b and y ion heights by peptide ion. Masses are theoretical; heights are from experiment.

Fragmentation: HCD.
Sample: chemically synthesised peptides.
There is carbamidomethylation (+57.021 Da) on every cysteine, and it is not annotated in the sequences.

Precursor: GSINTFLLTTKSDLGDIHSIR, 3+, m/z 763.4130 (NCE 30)
[145.061, 75] b2; [175.119, 347] y1; [258.145, 193] b3; [313.193, 141] y5^2; [375.235, 132] y3;
[399.217, 115] y7^2; [512.294, 353] y4; [620.836, 210] y11^2; [625.378, 276] y5; [671.360, 316] y12^2;
[721.884, 575] y13^2; [740.405, 164] y6; [778.426, 791] y14^2; [797.426, 478] y7; [834.968, 883] y15^2;
[908.502, 988] y16^2; [910.510, 268] y8; [959.026, 568] y17^2; [1016.047, 999] y18^2; [1025.537, 261] y9;
[1112.569, 630] y10; [1240.664, 123] y11; [1442.760, 214] y13

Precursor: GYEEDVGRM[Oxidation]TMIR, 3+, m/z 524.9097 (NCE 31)
[175.119, 156] y1; [221.092, 220] b2; [288.203, 18] y2; [350.135, 23] b3; [412.217, 23] y6^2;
[419.243, 30] y3; [440.728, 163] y7^2; [479.177, 11] b4; [490.262, 230] y8^2; [520.291, 25] y4;
[547.776, 208] y9^2; [612.297, 452] y10^2; [667.327, 29] y5; [676.818, 999] y11^2

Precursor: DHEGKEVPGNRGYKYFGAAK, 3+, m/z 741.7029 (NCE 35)
[147.113, 235] y1; [218.150, 208] y2; [253.093, 999] b2; [289.187, 76] y3; [346.208, 144] y4;
[382.136, 334] b3; [398.185, 17] b7^2; [439.157, 62] b4; [493.277, 78] y5; [567.252, 43] b5;
[580.814, 23] y10^2; [656.340, 54] y6; [666.346, 24] y12^2; [696.295, 72] b6; [714.873, 195] y13^2;
[764.407, 135] y14^2; [795.363, 78] b7; [828.928, 113] y15^2; [865.916, 25] b15^2; [892.976, 57] y16^2;
[921.487, 268] y17^2; [939.450, 27] b16^2; [986.008, 176] y18^2; [1428.738, 53] y13

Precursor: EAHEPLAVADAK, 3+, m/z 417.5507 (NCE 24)
[147.113, 126] y1; [201.087, 6] b2; [202.611, 22] y4^2; [218.150, 492] y2; [252.145, 186] y5^2;
[282.624, 43] b5^2; [287.663, 58] y6^2; [333.177, 203] y3; [338.146, 68] b3; [339.166, 58] b6^2;
[374.685, 55] b7^2; [392.732, 15] y8^2; [404.214, 877] y4; [424.219, 7] b8^2; [467.188, 243] b4;
[503.282, 886] y5; [525.783, 6] y10^2; [561.301, 8] y11^2; [564.241, 279] b5; [574.320, 999] y6;
[677.325, 294] b6; [687.404, 24] y7; [748.362, 432] b7; [847.431, 21] b8

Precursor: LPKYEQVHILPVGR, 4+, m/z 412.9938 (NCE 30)
[175.119, 116] y1; [211.144, 74] b2; [214.634, 216] y4^2; [232.140, 195] y2; [271.176, 31] y5^2;
[331.209, 139] y3; [332.515, 41] b8^3; [370.210, 20] b9^3; [396.248, 75] y7^2; [428.262, 999] y4;
[480.277, 104] y12^3; [492.285, 14] b13^3; [498.269, 847] b8^2; [502.302, 17] b4; [509.811, 30] y9^2;
[512.628, 869] y13^3; [541.346, 254] y5; [554.811, 290] b9^2; [574.333, 51] y10^2; [611.353, 112] b10^2;
[654.430, 124] y6; [655.864, 373] y11^2; [719.912, 173] y12^2; [791.489, 76] y7; [858.472, 62] b7;
[890.557, 23] y8; [995.531, 32] b8

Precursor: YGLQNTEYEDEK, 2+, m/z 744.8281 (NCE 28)
[147.113, 115] y1; [221.092, 453] b2; [276.155, 289] y2; [334.176, 201] b3; [391.182, 236] y3;
[462.235, 155] b4; [520.225, 221] y4; [576.278, 62] b5; [578.244, 85] y9^2; [634.786, 88] y10^2;
[663.296, 21] y11^2; [677.325, 26] b6; [683.288, 471] y5; [806.368, 33] b7; [812.331, 344] y6;
[913.379, 471] y7; [969.431, 13] b8; [1027.422, 999] y8; [1098.474, 11] b9; [1155.480, 395] y9;
[1213.501, 31] b10; [1268.564, 82] y10; [1325.586, 208] y11; [1342.543, 15] b11

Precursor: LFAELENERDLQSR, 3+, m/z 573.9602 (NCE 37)
[175.119, 94] y1; [261.160, 129] b2; [262.151, 43] y2; [332.197, 18] b3; [387.714, 73] y6^2;
[390.210, 40] y3; [452.236, 25] y7^2; [461.239, 7] b4; [503.294, 209] y4; [509.257, 126] y8^2;
[573.779, 73] y9^2; [618.321, 65] y5; [630.321, 319] y10^2; [694.842, 235] y11^2; [730.360, 999] y12^2;
[803.895, 374] y13^2; [1146.550, 3] y9; [1217.580, 3] b10

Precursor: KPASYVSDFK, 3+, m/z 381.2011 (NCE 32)
[147.113, 611] y1; [226.155, 143] b2; [248.624, 10] y4^2; [294.181, 999] y2; [297.192, 118] b3;
[367.198, 40] b7^2; [384.224, 212] b4; [409.208, 104] y3; [496.240, 593] y4; [498.245, 11] b9^2;
[547.287, 620] b5; [595.309, 104] y5; [646.356, 27] b6

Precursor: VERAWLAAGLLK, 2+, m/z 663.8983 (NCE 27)
[147.113, 491] y1; [260.197, 523] y2; [385.219, 102] b3; [430.302, 141] y4; [477.761, 226] b9^2;
[501.340, 139] y5; [534.303, 155] b10^2; [549.843, 272] y10^2; [572.377, 98] y6; [755.420, 114] b6;
[826.457, 168] b7; [871.540, 36] y8; [897.494, 150] b8; [942.577, 60] y9; [954.516, 596] b9;
[1067.600, 999] b10; [1180.684, 678] b11

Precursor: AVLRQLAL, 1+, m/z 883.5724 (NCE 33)
[171.113, 188] b2; [203.139, 51] y2; [284.197, 148] b3; [440.298, 999] b4; [444.282, 61] y4;
[568.357, 205] b5; [600.383, 122] y5; [681.441, 158] b6; [713.467, 93] y6; [752.478, 317] b7

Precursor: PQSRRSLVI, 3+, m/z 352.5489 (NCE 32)
[132.102, 522] y1; [226.119, 80] b2; [231.170, 70] y2; [313.180, 227] b5^2; [356.696, 999] b6^2;
[413.238, 826] b7^2; [415.764, 199] y7^2; [462.772, 156] b8^2; [469.252, 20] b4; [479.793, 774] y8^2;
[712.385, 92] b6; [825.469, 82] b7

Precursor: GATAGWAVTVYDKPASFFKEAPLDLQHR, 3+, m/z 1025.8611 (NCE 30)
[129.066, 32] b2; [175.119, 438] y1; [230.114, 232] b3; [301.151, 82] b4; [312.178, 169] y2;
[358.172, 168] b5; [440.236, 160] y3; [544.251, 192] b6; [553.320, 721] y4; [615.289, 224] b7;
[668.347, 93] y5; [714.357, 76] b8; [878.484, 999] y7; [942.510, 330] y16^2; [949.521, 487] y8;
[1000.023, 83] y17^2; [1078.564, 401] y9; [1081.555, 212] y18^2; [1131.089, 103] y19^2; [1206.659, 183] y10;
[1231.147, 154] y21^2; [1266.666, 94] y22^2; [1353.727, 168] y11; [1755.918, 241] y15

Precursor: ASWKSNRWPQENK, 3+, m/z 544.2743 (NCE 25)
[131.081, 112] y2^2; [147.113, 160] y1; [159.076, 195] b2; [261.156, 475] y2; [308.158, 17] y5^2;
[345.156, 46] b3; [390.198, 90] y3; [415.717, 101] b7^2; [473.251, 37] b4; [479.249, 12] y7^2;
[508.757, 84] b8^2; [518.257, 26] y4; [536.270, 102] y8^2; [557.283, 18] b9^2; [560.283, 16] b5;
[579.786, 999] y9^2; [615.310, 184] y5; [621.312, 132] b10^2; [643.834, 840] y10^2; [685.834, 671] b11^2;
[736.873, 678] y11^2; [742.855, 364] b12^2; [780.389, 130] y12^2; [801.389, 59] y6; [1016.506, 39] b8;
[1158.565, 12] y9

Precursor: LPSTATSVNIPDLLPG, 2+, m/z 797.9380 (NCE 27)
[173.092, 999] y2; [211.144, 9] b2; [286.176, 51] y3; [298.176, 48] b3; [470.261, 11] b5;
[571.309, 15] b6; [611.340, 37] y6; [658.341, 6] b7; [757.409, 30] b8; [871.452, 152] b9;
[984.536, 315] b10; [1196.616, 178] b12; [1309.700, 146] b13; [1422.784, 193] b14